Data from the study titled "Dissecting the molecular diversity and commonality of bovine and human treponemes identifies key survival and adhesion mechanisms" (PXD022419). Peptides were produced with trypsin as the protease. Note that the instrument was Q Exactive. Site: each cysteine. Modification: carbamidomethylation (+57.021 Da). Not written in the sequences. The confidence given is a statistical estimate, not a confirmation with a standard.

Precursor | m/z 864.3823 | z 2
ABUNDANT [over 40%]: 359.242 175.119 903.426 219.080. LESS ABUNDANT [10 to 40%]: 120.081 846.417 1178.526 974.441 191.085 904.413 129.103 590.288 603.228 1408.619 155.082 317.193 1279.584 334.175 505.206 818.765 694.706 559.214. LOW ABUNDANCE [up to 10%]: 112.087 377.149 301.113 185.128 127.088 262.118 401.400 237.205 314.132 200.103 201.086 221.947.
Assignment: M(ox)ATETGFAPSEGSEAAR (confidence 0.99)
PTMs: oxidation on M1; Molecular formula: C70H110N20O29S; Intensity explained: 57%; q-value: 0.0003; Source protein: Flagellar filament outer layer protein (flaA, A0A0B7GZY3); Location: 332-348; Measured neutral mass: 1726.750 Da
Assigned peaks: 112.087 (Imm-R-NH3) | 120.081 (Imm-F) | 155.082 (b2-CH4SO) | 175.119 (y1) | 191.085 (a2) | 201.086 (internal-EA) | 219.080 (b2) | 314.132 (internal-PSE) | 317.193 (y3) | 590.288 (y6) | 903.426 (y9) | 974.441 (y10) | 1178.526 (y12) | 1279.584 (y13) | 1408.619 (y14)